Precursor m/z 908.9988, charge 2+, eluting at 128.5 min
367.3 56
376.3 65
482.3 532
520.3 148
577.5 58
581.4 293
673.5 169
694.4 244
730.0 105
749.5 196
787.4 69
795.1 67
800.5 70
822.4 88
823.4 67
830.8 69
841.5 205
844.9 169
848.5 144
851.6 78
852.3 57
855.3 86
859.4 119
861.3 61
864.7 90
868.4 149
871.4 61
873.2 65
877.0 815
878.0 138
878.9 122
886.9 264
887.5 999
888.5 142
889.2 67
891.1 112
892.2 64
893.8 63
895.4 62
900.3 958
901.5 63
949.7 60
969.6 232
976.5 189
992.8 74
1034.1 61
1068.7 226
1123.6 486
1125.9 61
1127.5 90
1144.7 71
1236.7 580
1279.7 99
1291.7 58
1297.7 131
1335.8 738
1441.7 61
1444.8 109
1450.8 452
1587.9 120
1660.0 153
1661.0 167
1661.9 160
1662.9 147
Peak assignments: 520.3 -> y4; 749.5 -> y6 +TQ; 848.5 -> y7 +V; 976.5 -> y8 +Q; 1123.6 -> y9 +F; 1236.7 -> y10 +L; 1335.8 -> y11 +V; 1450.8 -> y12 +D; 367.3 -> b1 +(+229.16)-H; 482.3 -> b2 +D; 581.4 -> b3 +V; 694.4 -> b4 +L; 841.5 -> b5 +F; 969.6 -> b6 +Q; 1068.7 -> b7 +V; 1297.7 -> b9 +TQ; 1444.8 -> b10 +F; 1279.7 -> b9-H2O; 900.3 -> precursor-H2O(2+)
Proposed sequence: (+229.16)-HDVLFQVTQFPTR [99%]
Elemental formula: C81[13C]4H130N21[15N]O22; Share of listed intensity explained: 50%; Source protein: Chondroitin sulfate proteoglycan 4 (Cspg4, Q8VHY0); Protein's organism: Mus musculus; Neutral mass: 1815.983 Da; Order not shown by the fragments: T8-Q9, P11-R13

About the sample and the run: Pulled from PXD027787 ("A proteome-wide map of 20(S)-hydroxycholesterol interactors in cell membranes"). Organism(s): Mus musculus. Experimental condition: strain: NIH3T3; material: cell lysate; extract: biotinylated 20(S)-hydroxycholesterol probe pulldown; method: TMT6plex labelling, real-time search. Enzymatic digestion was performed using trypsin. Fragmented using CID. MS2 resolution: low (0.5 m/z tolerance).